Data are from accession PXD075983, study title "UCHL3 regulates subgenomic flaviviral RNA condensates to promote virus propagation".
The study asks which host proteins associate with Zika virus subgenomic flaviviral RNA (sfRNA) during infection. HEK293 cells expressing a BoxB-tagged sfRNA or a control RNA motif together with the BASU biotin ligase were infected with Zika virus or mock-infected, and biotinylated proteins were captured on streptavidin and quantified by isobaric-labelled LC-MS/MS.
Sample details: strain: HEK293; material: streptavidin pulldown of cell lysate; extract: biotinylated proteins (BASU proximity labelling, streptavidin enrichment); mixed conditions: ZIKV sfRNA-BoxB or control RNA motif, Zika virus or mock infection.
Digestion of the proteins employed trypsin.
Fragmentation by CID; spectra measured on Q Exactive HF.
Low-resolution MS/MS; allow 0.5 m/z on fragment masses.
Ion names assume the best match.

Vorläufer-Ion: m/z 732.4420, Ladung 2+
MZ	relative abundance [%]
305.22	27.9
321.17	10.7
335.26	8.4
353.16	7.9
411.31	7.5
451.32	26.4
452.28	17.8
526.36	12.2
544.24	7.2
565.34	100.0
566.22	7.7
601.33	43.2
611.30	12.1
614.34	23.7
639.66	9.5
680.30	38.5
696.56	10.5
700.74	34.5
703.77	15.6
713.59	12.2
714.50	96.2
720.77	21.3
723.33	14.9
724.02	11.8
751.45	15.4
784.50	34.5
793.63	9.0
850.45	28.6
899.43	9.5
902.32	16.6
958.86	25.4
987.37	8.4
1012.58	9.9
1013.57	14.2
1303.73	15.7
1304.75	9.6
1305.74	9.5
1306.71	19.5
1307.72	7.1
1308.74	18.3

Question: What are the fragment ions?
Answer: y1 +K[+304.2071] (451.32), y2 +Y (614.34), y3 +V (713.59), y4 +A (784.50), y5 +D (899.43), y6 +I (1012.58), b1 +[+304.2071]-F (452.28), b2 +I (565.34), b3 +D (680.30), b4 +A (751.45), b5 +V (850.45), b6 +Y (1013.57), precursor-H2O(2+) (723.33), b2 iso1 (566.22)

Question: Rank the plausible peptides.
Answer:
- [+304.2071]-FIDAVYK[+304.2071]: 0.99